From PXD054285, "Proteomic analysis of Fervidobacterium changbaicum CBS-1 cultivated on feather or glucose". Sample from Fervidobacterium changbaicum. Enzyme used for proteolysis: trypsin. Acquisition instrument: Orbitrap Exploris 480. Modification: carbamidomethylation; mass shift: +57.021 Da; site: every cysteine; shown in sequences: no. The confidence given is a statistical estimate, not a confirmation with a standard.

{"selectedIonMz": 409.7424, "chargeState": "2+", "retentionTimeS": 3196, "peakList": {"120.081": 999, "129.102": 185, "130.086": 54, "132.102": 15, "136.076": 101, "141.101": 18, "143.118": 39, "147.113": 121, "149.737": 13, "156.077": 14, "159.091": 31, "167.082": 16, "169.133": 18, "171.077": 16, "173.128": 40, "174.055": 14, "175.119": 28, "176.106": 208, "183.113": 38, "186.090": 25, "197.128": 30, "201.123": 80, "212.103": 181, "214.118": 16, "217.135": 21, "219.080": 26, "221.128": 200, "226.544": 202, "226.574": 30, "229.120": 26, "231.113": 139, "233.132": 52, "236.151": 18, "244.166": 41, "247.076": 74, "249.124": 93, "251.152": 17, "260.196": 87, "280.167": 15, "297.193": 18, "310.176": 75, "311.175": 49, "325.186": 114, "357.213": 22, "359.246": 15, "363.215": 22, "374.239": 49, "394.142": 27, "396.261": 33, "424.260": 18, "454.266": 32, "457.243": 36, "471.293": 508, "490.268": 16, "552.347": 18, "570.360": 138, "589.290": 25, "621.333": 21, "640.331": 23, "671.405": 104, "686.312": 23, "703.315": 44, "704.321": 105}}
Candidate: FTVPNIK
Confidence: almost certain, 99%
Mods: none
Formula: C39H63N9O10
Theoretical neutral mass: 817.4698 Da
Mass error: +0.6 ppm
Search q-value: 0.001
Protein: MetA-pathway of phenol degradation (CBS1_03560, A0ABX5QRA2)
Location: 193-199
Taxon: Fervidobacterium changbaicum
Precursor neutral mass: 817.470 Da
Stretches of unproven order: none
Labelled peaks: 120.081 -> imm(F), 129.102 -> y(1)-H2O, 130.086 -> y(1)-NH3, 147.113 -> y(1), 169.133 -> internal VP-CO, 173.128 -> internal TV-CO, 183.113 -> internal TV-H2O, 197.128 -> internal VP, 201.123 -> internal TV, 212.103 -> internal PN, 221.128 -> a(2), 231.113 -> b(2)-H2O, 236.151 -> y(4)++, 249.124 -> b(2), 260.196 -> y(2), 325.186 -> internal PNI, 357.213 -> y(3)-NH3, 374.239 -> y(3), 454.266 -> y(4)-NH3, 471.293 -> y(4), 570.360 -> y(5), 671.405 -> y(6)